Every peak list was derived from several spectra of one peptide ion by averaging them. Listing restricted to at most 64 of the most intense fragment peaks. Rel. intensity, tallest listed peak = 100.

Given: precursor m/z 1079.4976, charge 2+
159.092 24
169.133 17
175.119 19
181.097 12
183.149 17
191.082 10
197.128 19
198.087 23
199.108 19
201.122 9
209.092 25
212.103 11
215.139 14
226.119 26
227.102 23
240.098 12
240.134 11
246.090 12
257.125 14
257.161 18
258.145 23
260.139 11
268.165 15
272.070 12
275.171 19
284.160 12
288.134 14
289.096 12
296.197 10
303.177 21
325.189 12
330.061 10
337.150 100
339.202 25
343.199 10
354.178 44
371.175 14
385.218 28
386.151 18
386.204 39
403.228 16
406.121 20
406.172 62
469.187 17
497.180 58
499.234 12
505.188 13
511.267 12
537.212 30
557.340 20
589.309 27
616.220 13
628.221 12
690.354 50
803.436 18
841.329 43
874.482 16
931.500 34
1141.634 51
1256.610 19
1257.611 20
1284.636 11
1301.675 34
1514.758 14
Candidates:
1. E(pyro)PQC(cam)M(ox)NVC(cam)PIGAITWQQK (0.99)
Chemical formula: C92H144N26O28S3
Theoretical neutral mass: 2156.9806 Da
Bond coverage: 13 of 17
Assigned peaks: 337.150 [b3]; 497.180 [b4]; 1141.634 [y10]; 690.354 [y5]; 386.204 [y3-NH3]; 931.500 [y8]; 1301.675 [y11]; 385.218 [y3-H2O]; 589.309 [y4]; 226.119 [int(PQ)]; 209.092 [b2]; 339.202 [int(PIGA)]; 159.092 [immonium W]; 258.145 [y2-NH3]; 275.171 [y2]; 197.128 [int(IT-H2O)]; 257.161 [y2-H2O]; 386.151 [int(PQC(cam))]; 803.436 [y6]; 469.187 [a4]; 874.482 [y7]; 403.228 [y3]; 268.165 [int(PIG)]; 288.134 [int(TW)]; 215.139 [int(IT)]; 257.125 [int(QQ)]; 371.175 [int(C(cam)PI)]; 1514.758 [y13]; 181.097 [a2]; 289.096 [int(QC(cam))]; 260.139 [int(TW-CO)]; 1284.636 [y11-NH3]; 191.082 [b2-H2O]; 343.199 [int(GAIT)]

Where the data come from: The sample was prepared from Escherichia coli. Fragmentation mode: HCD.